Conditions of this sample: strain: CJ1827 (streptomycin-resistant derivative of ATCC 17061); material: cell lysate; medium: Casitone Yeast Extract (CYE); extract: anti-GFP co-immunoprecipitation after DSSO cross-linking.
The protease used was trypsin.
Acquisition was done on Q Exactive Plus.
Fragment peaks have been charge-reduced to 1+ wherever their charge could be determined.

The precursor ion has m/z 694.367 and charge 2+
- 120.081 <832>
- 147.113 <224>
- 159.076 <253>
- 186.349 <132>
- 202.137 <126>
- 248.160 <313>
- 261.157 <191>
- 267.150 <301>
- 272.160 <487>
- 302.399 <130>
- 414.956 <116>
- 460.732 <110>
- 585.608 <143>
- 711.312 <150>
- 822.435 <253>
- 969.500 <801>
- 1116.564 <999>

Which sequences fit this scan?
TGIFFEQGFITK
Match confidence: 99%

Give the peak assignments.
- immonium F, 120.081
- y1, 147.113
- b2, 159.076
- y2, 248.160
- internal IF, 261.157
- b3, 272.160
- y7, 822.435
- y8, 969.500
- y9, 1116.564

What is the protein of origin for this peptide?
Beta-N-acetylglucosaminidase-like protein Glycoside hydrolase family 20 (Fjoh_4556, A5FB64), residues 72 to 83.

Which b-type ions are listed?
b2 and b3.

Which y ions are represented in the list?
y1, y2, y7, y8 and y9.

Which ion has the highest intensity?
It is y9 at m/z 1116.564: the last 9 residues (FFEQGFITK), charge 1+.